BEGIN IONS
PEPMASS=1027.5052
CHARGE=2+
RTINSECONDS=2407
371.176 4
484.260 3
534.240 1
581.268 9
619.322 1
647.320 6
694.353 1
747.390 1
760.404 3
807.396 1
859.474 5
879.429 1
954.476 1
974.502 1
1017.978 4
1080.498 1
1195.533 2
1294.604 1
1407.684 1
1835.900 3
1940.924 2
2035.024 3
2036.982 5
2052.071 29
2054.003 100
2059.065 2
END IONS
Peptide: LPC[Carbamidomethyl]LYLVDSGGANLPHQAE (confidence 99%)
Elemental formula: C90H140N24O29S
Monoisotopic mass: 2052.9939 Da
Error: +1.0 ppm
Share of listed intensity explained: 76%
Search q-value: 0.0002
What each peak is: 581.268 [y5] | 694.353 [y6] | 879.429 [y8] | 1080.498 [y11] | 1195.533 [y12] | 1294.604 [y13] | 1407.684 [y14] | 1940.924 [y18] | 371.176 [b3] | 484.260 [b4] | 647.320 [b5] | 760.404 [b6] | 859.474 [b7] | 974.502 [b8] | 1835.900 [b17] | 2054.003 [parent] | 534.240 [int(PC[Carbamidomethyl]LY)]

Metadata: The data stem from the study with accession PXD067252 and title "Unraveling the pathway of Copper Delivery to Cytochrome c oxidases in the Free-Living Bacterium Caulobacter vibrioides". Derived from Caulobacter vibrioides NA1000. Sample conditions: strain: NA1000; material: whole cells. Digestion enzyme: trypsin. Instrument of acquisition: timsTOF Pro.